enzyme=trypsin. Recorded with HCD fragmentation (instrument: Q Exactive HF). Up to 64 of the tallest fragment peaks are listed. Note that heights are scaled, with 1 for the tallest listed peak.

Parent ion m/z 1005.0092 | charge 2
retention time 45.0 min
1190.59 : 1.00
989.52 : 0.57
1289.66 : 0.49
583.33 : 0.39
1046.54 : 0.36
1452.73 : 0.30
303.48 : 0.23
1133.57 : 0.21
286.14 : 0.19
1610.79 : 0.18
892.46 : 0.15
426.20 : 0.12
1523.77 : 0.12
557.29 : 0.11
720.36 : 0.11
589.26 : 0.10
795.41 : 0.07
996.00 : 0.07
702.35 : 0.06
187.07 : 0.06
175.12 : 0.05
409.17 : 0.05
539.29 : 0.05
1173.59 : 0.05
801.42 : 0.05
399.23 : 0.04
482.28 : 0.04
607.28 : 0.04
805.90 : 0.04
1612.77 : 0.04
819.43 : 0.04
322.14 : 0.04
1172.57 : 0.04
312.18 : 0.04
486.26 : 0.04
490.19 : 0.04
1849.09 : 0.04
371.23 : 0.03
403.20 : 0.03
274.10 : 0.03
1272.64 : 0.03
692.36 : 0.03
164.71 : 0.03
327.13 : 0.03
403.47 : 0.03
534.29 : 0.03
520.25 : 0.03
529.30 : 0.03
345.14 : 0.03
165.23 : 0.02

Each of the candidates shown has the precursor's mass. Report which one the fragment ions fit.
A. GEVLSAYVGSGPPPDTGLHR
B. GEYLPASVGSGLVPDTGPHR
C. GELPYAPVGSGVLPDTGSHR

A

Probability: 99%
Matched peaks:
m/z 175.12: y(1)
m/z 312.18: y(2)
m/z 482.28: y(4)
m/z 583.33: y(5)
m/z 795.41: y(7)
m/z 892.46: y(8)
m/z 989.52: y(9)
m/z 1046.54: y(10)
m/z 1133.57: y(11)
m/z 1190.59: y(12)
m/z 1289.66: y(13)
m/z 1452.73: y(14)
m/z 1523.77: y(15)
m/z 1610.79: y(16)
m/z 805.90: y(16)^2+
m/z 187.07: b(2)
m/z 286.14: b(3)
m/z 399.23: b(4)
m/z 486.26: b(5)
m/z 557.29: b(6)
m/z 720.36: b(7)
m/z 819.43: b(8)
m/z 1172.57: y(12)-H2O
m/z 1272.64: y(13)-NH3
m/z 539.29: b(6)-H2O
m/z 702.35: b(7)-H2O
m/z 801.42: b(8)-H2O
m/z 371.23: a(4)
m/z 529.30: a(6)
m/z 692.36: a(7)
m/z 996.00: p-H2O^2+
m/z 274.10: internal DTG
m/z 322.14: internal SAY
m/z 1173.59: y(12)-H2O isotope